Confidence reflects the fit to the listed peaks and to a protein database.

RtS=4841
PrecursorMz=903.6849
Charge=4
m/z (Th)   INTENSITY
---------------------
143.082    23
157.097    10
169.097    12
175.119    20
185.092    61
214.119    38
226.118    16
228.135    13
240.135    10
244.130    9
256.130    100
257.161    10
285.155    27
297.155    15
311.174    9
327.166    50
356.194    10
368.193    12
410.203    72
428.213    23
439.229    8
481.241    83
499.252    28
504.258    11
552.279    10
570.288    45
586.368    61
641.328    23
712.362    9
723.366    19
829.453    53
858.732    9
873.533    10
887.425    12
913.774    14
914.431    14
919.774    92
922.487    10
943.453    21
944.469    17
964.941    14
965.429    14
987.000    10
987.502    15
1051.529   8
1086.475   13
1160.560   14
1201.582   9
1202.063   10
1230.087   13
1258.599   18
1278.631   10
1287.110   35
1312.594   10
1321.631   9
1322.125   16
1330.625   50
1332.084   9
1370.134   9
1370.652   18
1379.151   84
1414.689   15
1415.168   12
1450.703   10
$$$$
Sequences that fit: {"AAAAATAAAAAAPSGGGGGGEEERLEEKSEDQDLQGLR": "low"}
Labelled peaks: 143.082: b2; 175.119: y1; 214.119: b3; 257.161: a4; 285.155: b4; 356.194: b5; 439.229: b6-H2O; 586.368: y5; 829.453: y7; 1160.560: y10

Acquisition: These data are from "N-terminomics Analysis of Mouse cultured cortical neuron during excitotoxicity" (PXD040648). The sample was prepared from Mus musculus. Experimental condition: strain: C57BL/6; material: primary cortical neurons (embryonic, 7 days in vitro); medium: neurobasal medium with B27; extract: N-terminal peptide enrichment (TAILS); fraction: fraction 2. enzyme=trypsin. Acquisition details: instrument LTQ Orbitrap, fragmentation HCD.